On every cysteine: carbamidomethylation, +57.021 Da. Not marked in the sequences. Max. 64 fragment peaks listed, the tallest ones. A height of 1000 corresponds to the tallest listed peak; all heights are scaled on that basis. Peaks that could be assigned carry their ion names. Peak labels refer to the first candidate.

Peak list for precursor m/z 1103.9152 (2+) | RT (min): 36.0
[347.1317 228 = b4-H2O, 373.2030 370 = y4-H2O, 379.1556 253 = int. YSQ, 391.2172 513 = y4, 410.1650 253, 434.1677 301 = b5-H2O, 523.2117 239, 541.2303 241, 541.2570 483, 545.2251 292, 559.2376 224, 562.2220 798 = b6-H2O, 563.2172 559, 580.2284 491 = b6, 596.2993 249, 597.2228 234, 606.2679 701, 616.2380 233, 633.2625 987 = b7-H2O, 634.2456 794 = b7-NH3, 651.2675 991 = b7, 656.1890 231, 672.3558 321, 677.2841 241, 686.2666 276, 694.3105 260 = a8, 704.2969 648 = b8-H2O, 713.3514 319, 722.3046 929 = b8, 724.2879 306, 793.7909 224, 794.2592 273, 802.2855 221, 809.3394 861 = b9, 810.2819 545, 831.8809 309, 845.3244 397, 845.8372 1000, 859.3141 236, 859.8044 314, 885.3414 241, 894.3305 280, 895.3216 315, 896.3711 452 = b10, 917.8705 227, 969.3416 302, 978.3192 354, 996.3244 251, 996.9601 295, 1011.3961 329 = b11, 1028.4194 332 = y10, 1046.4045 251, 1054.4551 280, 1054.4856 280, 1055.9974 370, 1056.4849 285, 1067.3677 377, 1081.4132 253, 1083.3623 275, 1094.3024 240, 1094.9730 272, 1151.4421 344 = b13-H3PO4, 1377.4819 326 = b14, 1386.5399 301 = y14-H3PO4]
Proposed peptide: GGSYSQAASSN[Deamidated]S[Phospho]AQGS[Phospho]DVSLTA as its M+1 isotope
How sure: 0.90
Chemical formula: C81H130N24O44P2
Matched intensity: 43%
Source protein: Putative HLA class I histocompatibility antigen, alpha chain H (HLA-H, P01893)
Location: 341-362
Species: Homo sapiens
Observed mass: 2205.816 Da (M+1 peak)
Order not shown by the fragments: G1-Q6, A13-Q14, G15-V18, S19-A22

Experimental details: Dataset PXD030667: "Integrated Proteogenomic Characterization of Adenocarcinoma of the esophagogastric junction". Sample from Homo sapiens. Digestion protease: trypsin. The peptides were measured on autoflex.